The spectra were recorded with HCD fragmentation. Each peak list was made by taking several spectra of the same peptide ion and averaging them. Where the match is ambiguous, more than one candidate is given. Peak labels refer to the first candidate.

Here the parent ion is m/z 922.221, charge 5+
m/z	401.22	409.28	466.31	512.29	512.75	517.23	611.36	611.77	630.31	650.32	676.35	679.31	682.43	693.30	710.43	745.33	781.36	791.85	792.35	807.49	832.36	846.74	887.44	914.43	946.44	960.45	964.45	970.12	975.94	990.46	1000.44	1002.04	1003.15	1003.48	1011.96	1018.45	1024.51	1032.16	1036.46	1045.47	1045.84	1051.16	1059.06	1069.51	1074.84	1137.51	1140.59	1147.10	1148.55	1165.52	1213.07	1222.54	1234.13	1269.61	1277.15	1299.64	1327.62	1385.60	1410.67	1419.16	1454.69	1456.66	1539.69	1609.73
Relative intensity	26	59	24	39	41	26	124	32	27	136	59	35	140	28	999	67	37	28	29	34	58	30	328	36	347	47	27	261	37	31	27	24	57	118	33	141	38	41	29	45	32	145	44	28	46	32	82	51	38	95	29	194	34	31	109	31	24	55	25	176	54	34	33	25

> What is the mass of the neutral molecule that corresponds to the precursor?
Taking the proton mass 1.00728 off the m/z and then multiplying by 5 gives 4606.069 Da.

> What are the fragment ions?
676.35 -> y6, 887.44 -> y8 +PN, 1024.51 -> y9 +H, 512.75 -> y9^2, 1299.64 -> y12 +FGA, 650.32 -> y12^2, 960.45 -> y17^2, 1213.07 -> y21^2, 1269.61 -> y22^2 +I, 846.74 -> y22^3, 1419.16 -> y25^2 +PSD, 946.44 -> y25^3, 1454.69 -> y26^2 +A, 970.12 -> y26^3, 1003.15 -> y27^3 +V, 1032.16 -> y28^3 +S, 1051.16 -> y29^3 +G, 1074.84 -> y30^3 +A, 517.23 -> b4, 630.31 -> b5 +I, 745.33 -> b6 +D, 832.36 -> b7 +S, 1018.45 -> b8 +W, 1165.52 -> b9 +F, 1222.54 -> b10 +G, 611.77 -> b10^2, 1385.60 -> b11 +Y, 693.30 -> b11^2, 1000.44 -> b8-H2O, 791.85 -> b14-H2O^2, 792.35 -> b14-NH3^2, 990.46 -> a8, 1137.51 -> a9, 1003.48 -> y27^3 isotope

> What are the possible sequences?
MRNDIDSWFGYAGSVAPSDIYNLDRSDFDFGAHPNPSGPYR
Estimated confidence: 99%

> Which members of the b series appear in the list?
b4, b5, b6, b7, b8, b9, b10 and b11.

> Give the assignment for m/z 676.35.
Ion: y6. m/z: 676.35. Corresponds to the last 6 residues (PSGPYR), charge 1+.

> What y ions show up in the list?
y6, y8, y9, y12, y17, y21, y22, y25, y26, y27, y28, y29 and y30.